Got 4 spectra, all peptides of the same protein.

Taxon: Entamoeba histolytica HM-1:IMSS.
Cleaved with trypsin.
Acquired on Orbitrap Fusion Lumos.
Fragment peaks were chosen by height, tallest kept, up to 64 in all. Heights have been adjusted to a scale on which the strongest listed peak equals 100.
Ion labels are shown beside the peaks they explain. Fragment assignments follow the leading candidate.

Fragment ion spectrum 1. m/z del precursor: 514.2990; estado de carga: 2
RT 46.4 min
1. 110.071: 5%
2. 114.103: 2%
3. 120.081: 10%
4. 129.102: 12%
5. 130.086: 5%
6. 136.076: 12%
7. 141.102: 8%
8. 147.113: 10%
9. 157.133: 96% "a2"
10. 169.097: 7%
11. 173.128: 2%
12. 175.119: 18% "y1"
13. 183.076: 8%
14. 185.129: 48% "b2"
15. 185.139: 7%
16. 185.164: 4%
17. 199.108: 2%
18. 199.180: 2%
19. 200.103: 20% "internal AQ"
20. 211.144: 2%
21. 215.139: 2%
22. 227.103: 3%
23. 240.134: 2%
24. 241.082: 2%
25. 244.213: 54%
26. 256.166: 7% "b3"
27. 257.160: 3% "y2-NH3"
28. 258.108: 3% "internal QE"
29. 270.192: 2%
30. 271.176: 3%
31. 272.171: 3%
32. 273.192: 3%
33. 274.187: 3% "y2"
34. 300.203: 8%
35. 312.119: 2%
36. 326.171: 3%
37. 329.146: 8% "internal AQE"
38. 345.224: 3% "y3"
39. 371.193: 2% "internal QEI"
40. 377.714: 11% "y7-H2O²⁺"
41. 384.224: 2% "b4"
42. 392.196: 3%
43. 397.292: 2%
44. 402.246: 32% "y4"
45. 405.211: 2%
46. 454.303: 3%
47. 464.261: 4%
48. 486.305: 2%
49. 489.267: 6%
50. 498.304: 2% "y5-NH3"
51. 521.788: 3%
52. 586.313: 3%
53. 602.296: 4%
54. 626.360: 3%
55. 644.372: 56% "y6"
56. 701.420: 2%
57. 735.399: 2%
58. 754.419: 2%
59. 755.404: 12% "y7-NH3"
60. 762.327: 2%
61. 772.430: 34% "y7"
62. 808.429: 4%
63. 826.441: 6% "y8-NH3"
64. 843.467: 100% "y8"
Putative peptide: AIAQEIGAVR (0.99)

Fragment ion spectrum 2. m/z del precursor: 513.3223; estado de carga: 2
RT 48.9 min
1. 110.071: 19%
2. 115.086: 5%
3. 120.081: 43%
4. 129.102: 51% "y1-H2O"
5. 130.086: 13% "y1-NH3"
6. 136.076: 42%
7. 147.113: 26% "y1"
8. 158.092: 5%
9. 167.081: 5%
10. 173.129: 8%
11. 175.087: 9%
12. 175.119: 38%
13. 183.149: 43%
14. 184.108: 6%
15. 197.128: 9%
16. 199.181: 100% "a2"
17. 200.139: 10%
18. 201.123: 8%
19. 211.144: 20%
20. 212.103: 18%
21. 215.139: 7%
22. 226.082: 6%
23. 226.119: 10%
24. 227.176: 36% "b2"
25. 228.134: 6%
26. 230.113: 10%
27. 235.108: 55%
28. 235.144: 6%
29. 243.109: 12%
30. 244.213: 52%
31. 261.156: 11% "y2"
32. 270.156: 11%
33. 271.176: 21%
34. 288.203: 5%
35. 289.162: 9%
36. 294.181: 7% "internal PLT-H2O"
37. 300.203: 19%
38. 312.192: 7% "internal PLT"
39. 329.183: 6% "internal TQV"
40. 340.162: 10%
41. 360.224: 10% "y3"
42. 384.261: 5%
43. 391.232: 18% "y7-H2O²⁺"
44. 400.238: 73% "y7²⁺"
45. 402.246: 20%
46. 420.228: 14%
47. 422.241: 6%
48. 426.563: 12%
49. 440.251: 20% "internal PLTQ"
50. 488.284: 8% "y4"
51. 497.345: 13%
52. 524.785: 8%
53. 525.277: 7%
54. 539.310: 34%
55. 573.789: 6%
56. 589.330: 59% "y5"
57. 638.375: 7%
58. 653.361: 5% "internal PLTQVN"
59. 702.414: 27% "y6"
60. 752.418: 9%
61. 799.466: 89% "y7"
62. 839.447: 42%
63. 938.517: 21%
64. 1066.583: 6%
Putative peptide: IIPLTQVNK (0.99)
Likely interfering peptide: DFPNQVSNVHINR (3+, m/z 513.93): y1 (175.119), y2 (289.162), y3 (402.246), y5 (638.375), y6 (752.418), y7 (839.447), y8 (938.517), y9 (1066.583)

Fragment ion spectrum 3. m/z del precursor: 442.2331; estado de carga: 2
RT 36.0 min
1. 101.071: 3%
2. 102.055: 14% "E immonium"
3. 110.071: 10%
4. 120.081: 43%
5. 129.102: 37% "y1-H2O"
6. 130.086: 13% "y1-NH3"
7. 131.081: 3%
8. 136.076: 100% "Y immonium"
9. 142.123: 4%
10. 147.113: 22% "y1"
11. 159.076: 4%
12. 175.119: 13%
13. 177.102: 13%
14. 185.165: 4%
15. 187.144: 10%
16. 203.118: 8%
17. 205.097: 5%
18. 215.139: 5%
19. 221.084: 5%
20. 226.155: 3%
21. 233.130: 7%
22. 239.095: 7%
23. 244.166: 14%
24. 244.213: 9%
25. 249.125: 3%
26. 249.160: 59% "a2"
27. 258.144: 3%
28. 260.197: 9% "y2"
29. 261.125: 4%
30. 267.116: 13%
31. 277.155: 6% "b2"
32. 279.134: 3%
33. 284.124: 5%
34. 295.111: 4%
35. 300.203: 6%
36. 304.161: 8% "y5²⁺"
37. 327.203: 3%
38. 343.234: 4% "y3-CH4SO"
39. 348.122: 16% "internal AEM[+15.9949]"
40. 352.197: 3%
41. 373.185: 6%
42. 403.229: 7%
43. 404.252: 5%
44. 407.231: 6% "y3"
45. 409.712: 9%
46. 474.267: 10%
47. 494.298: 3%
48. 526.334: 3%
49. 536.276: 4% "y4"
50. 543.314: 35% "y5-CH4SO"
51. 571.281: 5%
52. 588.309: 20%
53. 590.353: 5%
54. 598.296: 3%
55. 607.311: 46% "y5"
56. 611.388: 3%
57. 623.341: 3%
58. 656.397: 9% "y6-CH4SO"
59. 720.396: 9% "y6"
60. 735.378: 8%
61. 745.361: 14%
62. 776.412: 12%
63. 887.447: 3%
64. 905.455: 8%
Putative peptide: YIAEM[+15.9949]IK (0.99)
Likely interfering peptide: M[+15.9949]FNAVER (2+, m/z 441.71): y1 (175.119), b2 (295.111), y3 (403.229), y4 (474.267), y5 (588.309), y6 (735.378)

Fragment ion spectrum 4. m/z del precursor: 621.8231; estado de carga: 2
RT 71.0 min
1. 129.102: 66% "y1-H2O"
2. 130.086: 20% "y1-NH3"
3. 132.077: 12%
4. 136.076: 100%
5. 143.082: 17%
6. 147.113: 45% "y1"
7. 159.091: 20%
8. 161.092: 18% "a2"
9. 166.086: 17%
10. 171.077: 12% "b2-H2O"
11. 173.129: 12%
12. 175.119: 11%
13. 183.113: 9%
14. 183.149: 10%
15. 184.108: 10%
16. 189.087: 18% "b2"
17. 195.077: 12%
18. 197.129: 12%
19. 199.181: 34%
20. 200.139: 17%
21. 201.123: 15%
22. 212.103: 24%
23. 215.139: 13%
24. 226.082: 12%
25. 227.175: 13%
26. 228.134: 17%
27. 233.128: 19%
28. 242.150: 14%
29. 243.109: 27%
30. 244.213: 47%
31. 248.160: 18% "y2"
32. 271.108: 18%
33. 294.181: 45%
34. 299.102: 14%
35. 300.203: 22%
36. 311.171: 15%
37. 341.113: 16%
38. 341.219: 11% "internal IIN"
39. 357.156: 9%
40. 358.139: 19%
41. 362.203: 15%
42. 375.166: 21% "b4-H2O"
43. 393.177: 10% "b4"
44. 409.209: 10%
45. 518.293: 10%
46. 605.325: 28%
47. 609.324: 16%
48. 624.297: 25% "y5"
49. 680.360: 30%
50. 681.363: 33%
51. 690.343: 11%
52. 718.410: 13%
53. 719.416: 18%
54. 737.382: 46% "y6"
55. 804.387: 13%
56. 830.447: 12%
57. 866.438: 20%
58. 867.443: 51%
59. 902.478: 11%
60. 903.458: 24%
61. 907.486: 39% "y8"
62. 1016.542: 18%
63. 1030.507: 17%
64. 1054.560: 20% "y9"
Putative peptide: STFGIINDFTK (0.99)
Likely interfering peptide: NQYPNVALLQISGVNTK (3+, m/z 620.34): b2 (243.109), y3 (362.203), y5 (518.293), y6 (605.325), y7 (718.410)

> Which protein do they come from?
Glycoprotein FP21, putative (EHI_065310, B1N401).

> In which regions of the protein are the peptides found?
AIAQEIGAVR (23-32), IIPLTQVNK (43-51), YIAEMIK (118-124), STFGIINDFTK (133-143).

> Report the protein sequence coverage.
Covered residues: 37/160 (23%).